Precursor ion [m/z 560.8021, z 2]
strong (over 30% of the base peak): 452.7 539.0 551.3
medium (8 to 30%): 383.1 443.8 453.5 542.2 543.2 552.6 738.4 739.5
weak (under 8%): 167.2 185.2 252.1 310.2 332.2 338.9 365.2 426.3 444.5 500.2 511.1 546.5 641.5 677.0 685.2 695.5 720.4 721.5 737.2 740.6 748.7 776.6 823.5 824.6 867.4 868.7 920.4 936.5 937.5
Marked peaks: 185.2 y1, 426.3 y3, 641.5 y5, 738.4 y6, 452.7 y7(2+), 383.1 b3, 823.5 b7, 936.5 b8, 167.2 y1-H2O, 720.4 y6-H2O, 443.8 y7-H2O(2+), 365.2 b3-H2O, 551.3 parent-H2O(2+), 739.5 y6 13C, 824.6 b7 13C, 937.5 b8 13C
Best hit: TDR[Label:13C(6)15N(4)]PSQQLR[Label:13C(6)15N(4)] (99%)
Modifications: a heavy SILAC label on R3 and a heavy SILAC label on R9; Chemical formula: C32[13C]12H77N9[15N]8O16; Calculated monoisotopic mass: 1119.5900 Da; Mass error: -0.3 ppm; Cleavages seen: 6 of 8; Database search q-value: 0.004; Protein match: Beta-galactosidase (lacZ, P00722); Location: 45-53; Organism: Escherichia coli; Order taken from the database: T1-D2, S5-Q6

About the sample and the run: The sample originates from Homo sapiens. Triple SILAC (K0R0 control, K4R6 GFP-NHP2, K8R10 GFP-GAR1) HEK293 Flp-In T-REx cells; GFP-Trap IP, pooled beads, SDS elution, SDS-PAGE, 10 gel slices, in-gel trypsin digestion; nanoLC-MS/MS on LTQ Orbitrap Elite with CID ion-trap MS/MS. Experimental condition: strain: HEK293 Flp-In T-REx; material: GFP-Trap immunoprecipitate from whole-cell extract; treatment: doxycycline induction of GFP-tagged bait; time: 3 h induction; extract: SDS-PAGE gel slices, in-gel trypsin digest; mixed silac conditions: parental control cells (light), GFP-NHP2 (medium), GFP-GAR1 (heavy). The peptides result from digestion with trypsin. Mass spectrometer: LTQ Orbitrap Elite. MS2 resolution: low (0.5 m/z tolerance).